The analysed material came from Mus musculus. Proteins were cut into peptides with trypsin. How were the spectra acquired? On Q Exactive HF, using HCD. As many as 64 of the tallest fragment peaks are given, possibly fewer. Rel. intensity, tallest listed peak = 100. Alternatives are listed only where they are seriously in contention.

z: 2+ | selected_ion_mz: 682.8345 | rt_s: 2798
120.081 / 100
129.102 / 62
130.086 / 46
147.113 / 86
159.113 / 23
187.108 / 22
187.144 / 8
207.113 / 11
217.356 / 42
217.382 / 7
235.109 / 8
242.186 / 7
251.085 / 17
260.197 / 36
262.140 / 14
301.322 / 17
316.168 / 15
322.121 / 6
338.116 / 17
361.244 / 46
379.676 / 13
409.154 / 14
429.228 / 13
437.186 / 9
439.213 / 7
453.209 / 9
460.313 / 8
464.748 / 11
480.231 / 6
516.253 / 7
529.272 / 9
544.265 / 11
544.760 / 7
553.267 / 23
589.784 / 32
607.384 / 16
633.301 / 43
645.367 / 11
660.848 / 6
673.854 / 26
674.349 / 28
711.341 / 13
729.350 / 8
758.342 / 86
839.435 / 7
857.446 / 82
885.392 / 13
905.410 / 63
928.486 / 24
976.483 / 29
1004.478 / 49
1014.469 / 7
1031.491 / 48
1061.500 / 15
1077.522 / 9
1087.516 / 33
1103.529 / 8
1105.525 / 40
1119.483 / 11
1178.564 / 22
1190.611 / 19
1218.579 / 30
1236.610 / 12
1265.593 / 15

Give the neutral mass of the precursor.
1363.654 Da, calculated as (m/z − 1.00728) × 2.

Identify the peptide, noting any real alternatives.
VSFCAPDRNLDK 99%

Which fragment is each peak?
120.081 imm. F | 147.113 y1+ | 857.446 y7+ | 129.102 y1-H2O+ | 1031.491 y9+ | 130.086 y1-NH3+ | 633.301 y11++ | 589.784 y10++ | 928.486 y8+ | 159.113 a2+ | 187.108 b2+ | 1178.564 y10+ | 338.116 SFC internal | 251.085 FC internal | 1265.593 y11+ | 316.168 b3-H2O+ | 409.154 SFCA internal | 262.140 y2+ | 429.228 y7++ | 711.341 PDRNLD internal | 464.748 y8++ | 645.367 y5+ | 207.113 SF-CO internal | 437.186 b4+ | 1103.529 b10+ | 235.109 SF internal | 1014.469 y9-NH3+ | 516.253 y9++ | 839.435 y7-H2O+ | 322.121 FCA internal
Probable co-eluting peptide: RTAAENDFVTLK, charge 2, m/z 682.86; its peaks: 260.197 y2+ | 361.244 y3+ | 460.313 y4+ | 529.272 b5+ | 607.384 y5+ | 758.342 b7+ | 905.410 b8+ | 1004.478 b9+ | 1105.525 b10+